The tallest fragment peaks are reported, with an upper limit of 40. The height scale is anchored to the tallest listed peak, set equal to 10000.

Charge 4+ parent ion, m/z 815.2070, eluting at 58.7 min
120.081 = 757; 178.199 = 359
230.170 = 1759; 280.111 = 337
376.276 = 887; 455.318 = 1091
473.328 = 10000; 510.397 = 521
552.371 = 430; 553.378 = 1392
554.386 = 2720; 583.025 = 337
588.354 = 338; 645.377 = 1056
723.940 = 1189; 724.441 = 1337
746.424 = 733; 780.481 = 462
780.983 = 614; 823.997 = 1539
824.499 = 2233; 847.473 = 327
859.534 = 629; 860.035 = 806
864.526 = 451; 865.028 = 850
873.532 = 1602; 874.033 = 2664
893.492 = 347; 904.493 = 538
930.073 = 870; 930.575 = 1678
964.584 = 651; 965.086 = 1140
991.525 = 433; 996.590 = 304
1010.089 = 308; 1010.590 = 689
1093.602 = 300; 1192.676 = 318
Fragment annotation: 376.276 -> y1 +K[TMT6plex], 473.328 -> y2 +P, 588.354 -> y3 +D, 645.377 -> y4 +G, 746.424 -> y5 +T, 847.473 -> y6 +T, 904.493 -> y7 +G, 991.525 -> y8 +S, 455.318 -> b2 +K[TMT6plex]P, 554.386 -> b3 +V, 553.378 -> b6^2 +PPK[TMT6plex], 723.940 -> b9^2 +PED, 780.481 -> b10^2 +L, 823.997 -> b11^2 +S, 873.532 -> b12^2 +V, 930.073 -> b13^2 +I, 1010.089 -> b14^2 +C[Carbamidomethyl], 864.526 -> b12-18^2, 552.371 -> internal PPK[TMT6plex], 893.492 -> internal PPK[TMT6plex]PED, 120.081 -> imm. F, 230.170 -> intact tag, 724.441 -> b9^2 13C, 780.983 -> b10^2 13C, 824.499 -> b11^2 13C, 865.028 -> b12-18^2 13C, 874.033 -> b12^2 13C, 930.575 -> b13^2 13C, 1010.590 -> b14^2 13C
Sequence: K[TMT6plex]PVPPK[TMT6plex]PEDLSVIC[Carbamidomethyl]FTSGTTGDPK[TMT6plex]
Confidence: 80%
Close rivals: [TMT6plex]-KPVPPK[TMT6plex]PEDLSVIC[Carbamidomethyl]FTSGTTGDPK[TMT6plex], 20%
Source protein: Long-chain-fatty-acid--CoA ligase 5 (Acsl5, Q8JZR0); Location: 246-269; Species: Mus musculus; Observed mass: 3256.799 Da

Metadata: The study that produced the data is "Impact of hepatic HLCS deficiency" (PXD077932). Taxonomy: Mus musculus. The sample: run type: fraction series; material: liver; genotype: Hlcs floxed; time: 24 h fasted; tmt mix: eGFP-injected control and iCre-injected Hlcs liver knockout; fraction: 8. Enzymatic digestion was performed using trypsin. Instrument: Orbitrap Fusion Lumos, HCD.